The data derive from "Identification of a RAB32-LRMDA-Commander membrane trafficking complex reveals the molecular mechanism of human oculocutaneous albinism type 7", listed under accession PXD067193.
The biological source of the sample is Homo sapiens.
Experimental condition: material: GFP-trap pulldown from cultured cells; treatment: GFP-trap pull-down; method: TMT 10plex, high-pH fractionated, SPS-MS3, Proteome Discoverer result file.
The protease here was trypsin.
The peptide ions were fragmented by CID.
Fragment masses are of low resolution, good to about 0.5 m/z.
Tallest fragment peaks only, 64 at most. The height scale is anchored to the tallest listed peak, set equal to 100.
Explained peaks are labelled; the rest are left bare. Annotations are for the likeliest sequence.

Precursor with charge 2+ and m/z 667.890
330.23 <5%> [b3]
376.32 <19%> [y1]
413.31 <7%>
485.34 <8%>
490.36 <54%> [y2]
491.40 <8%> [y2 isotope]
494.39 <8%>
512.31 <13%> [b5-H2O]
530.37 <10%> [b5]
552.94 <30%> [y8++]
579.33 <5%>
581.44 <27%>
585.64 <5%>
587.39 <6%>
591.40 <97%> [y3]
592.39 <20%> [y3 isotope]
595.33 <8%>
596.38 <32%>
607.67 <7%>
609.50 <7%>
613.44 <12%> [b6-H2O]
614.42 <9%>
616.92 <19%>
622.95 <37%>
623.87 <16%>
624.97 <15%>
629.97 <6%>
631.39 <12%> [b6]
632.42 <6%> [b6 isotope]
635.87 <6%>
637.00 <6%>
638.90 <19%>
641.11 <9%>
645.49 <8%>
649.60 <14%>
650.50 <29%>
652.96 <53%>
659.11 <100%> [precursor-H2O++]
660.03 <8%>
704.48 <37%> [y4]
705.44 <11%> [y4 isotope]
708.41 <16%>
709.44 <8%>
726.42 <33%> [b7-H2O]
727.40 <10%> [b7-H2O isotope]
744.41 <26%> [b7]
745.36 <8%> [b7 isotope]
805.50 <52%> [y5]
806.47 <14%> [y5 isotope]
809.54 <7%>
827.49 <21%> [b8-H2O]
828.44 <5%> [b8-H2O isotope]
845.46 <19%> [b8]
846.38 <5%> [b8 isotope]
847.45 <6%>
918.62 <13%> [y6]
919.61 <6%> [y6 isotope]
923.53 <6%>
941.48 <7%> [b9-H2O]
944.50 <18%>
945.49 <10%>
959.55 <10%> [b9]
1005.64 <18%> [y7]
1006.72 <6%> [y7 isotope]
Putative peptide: TEVSLTLTNK[+229.1629]
Assignment confidence: 0.99
Mods: a TMT 6/10/11-plex tag on K10; Molecular formula: C55[13C]4H104N13[15N]O20; Matched intensity: 61%; Backbone bonds with an ion: 8 of 9; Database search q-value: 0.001; Protein match: Ras GTPase-activating-like protein IQGAP1 (IQGAP1, P46940); Location: 1359-1368; Taxon: Homo sapiens; Neutral mass: 1333.765 Da